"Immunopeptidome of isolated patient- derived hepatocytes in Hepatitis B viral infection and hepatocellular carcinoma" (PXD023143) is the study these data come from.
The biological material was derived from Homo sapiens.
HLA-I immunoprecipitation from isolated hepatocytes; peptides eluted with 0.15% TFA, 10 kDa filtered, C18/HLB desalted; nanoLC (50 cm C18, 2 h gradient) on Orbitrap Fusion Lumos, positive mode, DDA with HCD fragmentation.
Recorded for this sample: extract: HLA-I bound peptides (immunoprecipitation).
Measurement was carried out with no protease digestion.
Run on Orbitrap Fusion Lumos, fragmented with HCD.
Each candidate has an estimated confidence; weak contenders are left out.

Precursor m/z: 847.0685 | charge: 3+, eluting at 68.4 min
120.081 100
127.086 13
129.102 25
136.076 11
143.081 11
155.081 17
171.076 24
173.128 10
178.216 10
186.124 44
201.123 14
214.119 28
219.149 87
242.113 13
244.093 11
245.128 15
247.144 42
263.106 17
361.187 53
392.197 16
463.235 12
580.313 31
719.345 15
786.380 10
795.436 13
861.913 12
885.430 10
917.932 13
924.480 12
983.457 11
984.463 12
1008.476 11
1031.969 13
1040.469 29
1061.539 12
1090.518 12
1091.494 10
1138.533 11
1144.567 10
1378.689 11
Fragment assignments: 580.313 is y5, 795.436 is y7 +SK, 924.480 is y8 +E, 1061.539 is y9 +H, 1378.689 is y12 +GIM(ox), 861.913 is y15^2 +TNE, 983.457 is y17^2 +DQ, 1040.469 is y18^2 +N, 247.144 is b2 +FV, 361.187 is b3 +N, 1008.476 is y18-CH4SO^2, 1031.969 is y18-NH3^2, 1138.533 is y20-NH3^2, 219.149 is a2, 186.124 is internal-VN-CO, 214.119 is internal-VN, 244.093 is internal-DQ, 245.128 is internal-PF, 392.197 is internal-PFF, 463.235 is internal-PFFA, 120.081 is immonium F
Candidates, best first:
1. FVNVNDQTNEGIM(ox)HESKPFFAV (prob. 90%)
Formula: C113H167N29O36S | Calculated monoisotopic mass: 2538.1849 Da | Precursor error: -0.5 ppm | Matched intensity: 69% | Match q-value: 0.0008 | Source protein: Carbamoyl-phosphate synthase [ammonia], mitochondrial (CPS1, P31327) | Residues: 353-374 | Taxon: Homo sapiens | Order taken from the database: F1-V2, D6-Q7, T8-E10, G11-M13, S16-K17, P18-V22